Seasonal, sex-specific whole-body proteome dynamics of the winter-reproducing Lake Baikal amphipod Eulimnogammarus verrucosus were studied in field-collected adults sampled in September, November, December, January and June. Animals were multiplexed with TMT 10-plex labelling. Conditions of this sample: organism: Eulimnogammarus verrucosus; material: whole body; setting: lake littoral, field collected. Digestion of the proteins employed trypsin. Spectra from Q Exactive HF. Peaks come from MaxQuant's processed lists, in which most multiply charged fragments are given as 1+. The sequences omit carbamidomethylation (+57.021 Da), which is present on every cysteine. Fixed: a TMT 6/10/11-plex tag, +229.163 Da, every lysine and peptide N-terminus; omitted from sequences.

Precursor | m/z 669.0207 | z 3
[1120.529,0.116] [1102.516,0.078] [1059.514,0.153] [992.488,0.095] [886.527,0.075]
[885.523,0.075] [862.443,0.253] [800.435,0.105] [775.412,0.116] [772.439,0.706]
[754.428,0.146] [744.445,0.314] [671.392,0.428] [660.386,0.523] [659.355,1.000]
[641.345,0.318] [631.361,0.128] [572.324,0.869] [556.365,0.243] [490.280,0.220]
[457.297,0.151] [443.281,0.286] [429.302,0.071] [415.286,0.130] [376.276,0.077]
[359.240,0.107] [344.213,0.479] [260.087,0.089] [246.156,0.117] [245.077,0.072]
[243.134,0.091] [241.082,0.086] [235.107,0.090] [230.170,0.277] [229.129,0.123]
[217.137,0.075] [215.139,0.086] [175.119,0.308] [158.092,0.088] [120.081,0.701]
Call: NIDSIIEESDGIMIAR (prob. 99%)
Mods: only the fixed ones; Chemical formula: C82[13C]4H146N21[15N]O30S; Theoretical neutral mass: 2004.0400 Da; Share of listed intensity explained: 73%; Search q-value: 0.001; Residues the ladder does not order: G11-I12
Peak assignments:
158.092  y1-NH3
175.119  y1
215.139  int IE-CO
229.129  y2-NH3
230.170  cleaved tag
243.134  int IE
246.156  y2
260.087  int SDG
344.213  b1
359.240  y3
429.302  a2
457.297  b2
490.280  y4
572.324  b3
631.361  a4
641.345  b4-H2O
659.355  b4
660.386  y6
744.445  a5
754.428  b5-H2O
772.439  b5
775.412  y7
862.443  y8
885.523  b6
886.527  b6 isotope
1102.516  y10-H2O
1120.529  y10